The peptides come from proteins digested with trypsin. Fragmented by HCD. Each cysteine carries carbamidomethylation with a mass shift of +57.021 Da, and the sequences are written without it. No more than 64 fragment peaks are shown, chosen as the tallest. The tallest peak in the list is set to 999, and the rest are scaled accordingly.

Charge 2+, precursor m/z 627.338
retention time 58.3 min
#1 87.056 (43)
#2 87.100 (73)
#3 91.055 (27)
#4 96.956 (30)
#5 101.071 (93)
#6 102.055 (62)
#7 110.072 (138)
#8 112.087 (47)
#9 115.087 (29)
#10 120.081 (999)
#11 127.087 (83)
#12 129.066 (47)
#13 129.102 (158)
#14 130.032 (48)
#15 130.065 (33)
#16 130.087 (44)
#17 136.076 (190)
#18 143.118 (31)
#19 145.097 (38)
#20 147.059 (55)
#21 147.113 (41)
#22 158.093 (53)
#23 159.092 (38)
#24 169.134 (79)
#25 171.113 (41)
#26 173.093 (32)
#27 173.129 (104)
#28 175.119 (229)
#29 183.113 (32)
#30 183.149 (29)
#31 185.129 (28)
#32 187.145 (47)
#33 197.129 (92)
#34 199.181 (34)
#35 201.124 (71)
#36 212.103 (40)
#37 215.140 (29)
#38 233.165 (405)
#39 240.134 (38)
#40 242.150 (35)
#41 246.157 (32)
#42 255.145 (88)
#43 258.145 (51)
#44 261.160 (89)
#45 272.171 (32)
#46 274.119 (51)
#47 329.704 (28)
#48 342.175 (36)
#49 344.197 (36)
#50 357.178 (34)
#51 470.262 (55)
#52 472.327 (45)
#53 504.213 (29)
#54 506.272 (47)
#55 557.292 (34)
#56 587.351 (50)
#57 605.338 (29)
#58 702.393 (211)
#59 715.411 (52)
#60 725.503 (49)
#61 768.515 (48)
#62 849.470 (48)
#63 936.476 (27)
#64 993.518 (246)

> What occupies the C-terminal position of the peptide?
Arginine (R)

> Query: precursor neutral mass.
By the relation M = (m/z − 1.00728) × 2, M is 1252.661 Da.

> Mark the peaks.
  175.119 y1
  272.171 y2
  506.272 y4
  605.338 y5
  702.393 y6
  849.470 y7
  993.518 y9
  261.160 b2
  158.093 y1-NH3
  255.145 y2-NH3
  342.175 y3-NH3
  233.165 a2
  143.118 int. IG-CO
  169.134 int. PV-CO
  171.113 int. IG
  197.129 int. PV
  240.134 int. IGS-H2O
  258.145 int. IGS
  344.197 int. FPV
  112.087 immonium R-NH3
  120.081 immonium F

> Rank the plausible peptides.
FIGSFPVFSPR [near certain]

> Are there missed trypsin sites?
None.

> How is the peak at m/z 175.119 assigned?
m/z 175.119 is assigned as y1, that is, the last residue (R), charge 1+.

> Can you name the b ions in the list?
b2.